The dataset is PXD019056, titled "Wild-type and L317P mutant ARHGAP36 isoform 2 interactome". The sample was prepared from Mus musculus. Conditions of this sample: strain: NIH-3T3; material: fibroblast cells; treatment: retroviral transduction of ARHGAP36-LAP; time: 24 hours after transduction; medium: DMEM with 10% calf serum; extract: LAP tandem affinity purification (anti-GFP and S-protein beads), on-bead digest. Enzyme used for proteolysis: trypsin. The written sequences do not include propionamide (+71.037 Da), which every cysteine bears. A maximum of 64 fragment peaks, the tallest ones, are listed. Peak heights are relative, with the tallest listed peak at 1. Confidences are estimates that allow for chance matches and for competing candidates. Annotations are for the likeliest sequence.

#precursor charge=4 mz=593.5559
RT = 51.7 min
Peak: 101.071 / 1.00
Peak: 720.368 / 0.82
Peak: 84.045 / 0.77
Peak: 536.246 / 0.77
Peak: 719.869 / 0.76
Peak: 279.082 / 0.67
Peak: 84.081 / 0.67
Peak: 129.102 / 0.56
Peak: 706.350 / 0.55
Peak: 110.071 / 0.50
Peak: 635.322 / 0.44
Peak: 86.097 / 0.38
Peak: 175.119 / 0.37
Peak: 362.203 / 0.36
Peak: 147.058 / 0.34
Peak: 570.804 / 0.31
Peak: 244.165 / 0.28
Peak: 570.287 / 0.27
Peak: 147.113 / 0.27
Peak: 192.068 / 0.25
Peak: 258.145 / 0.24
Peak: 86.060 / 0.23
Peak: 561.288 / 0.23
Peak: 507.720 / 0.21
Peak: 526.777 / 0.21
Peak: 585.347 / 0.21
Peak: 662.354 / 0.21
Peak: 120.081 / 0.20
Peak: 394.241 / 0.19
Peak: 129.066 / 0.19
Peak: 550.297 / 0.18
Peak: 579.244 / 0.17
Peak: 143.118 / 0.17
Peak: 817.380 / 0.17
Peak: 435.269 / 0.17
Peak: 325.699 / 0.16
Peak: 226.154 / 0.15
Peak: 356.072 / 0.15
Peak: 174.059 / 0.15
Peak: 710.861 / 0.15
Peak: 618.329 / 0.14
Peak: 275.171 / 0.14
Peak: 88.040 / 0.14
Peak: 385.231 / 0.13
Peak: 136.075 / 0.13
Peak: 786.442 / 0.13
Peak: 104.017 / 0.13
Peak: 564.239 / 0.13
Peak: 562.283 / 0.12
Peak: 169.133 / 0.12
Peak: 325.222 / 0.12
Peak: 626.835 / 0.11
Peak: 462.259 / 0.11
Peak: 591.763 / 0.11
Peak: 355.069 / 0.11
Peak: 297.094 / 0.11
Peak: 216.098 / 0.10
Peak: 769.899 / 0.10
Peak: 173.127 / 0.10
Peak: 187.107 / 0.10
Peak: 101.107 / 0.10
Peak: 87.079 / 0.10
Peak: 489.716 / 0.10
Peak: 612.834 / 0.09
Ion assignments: y1 at 147.113, y2 at 275.171, y3 at 362.203, y4 at 536.246, y5 at 635.322, y6 at 706.350, y15+++ at 562.283, b2 at 226.154, b3 at 325.222, b7 at 786.442, b8++ at 462.259, b9++ at 526.777, b10++ at 570.287, b11++ at 626.835, b12++ at 662.354, b13++ at 719.869, y1-H2O at 129.102, y2-NH3 at 258.145, y7-NH3 at 817.380, b10-H2O++ at 561.288, b11-NH3++ at 618.329, b13-H2O++ at 710.861, a1 at 101.107, int. NT at 216.098, E-H2O immonium at 84.045, K-NH3 immonium at 84.081, L/I immonium at 86.097, D immonium at 88.040, Q immonium at 101.071, H immonium at 110.071, F immonium at 120.081, b13++ isotope at 720.368
Assignment: KPVNTFVHESLADVQAVCSQK (99%)
PTMs: only the fixed ones
Monoisotopic mass: 2370.2002 Da
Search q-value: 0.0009
Observed mass: 2370.194 Da
Specificity: one end was not made by the enzyme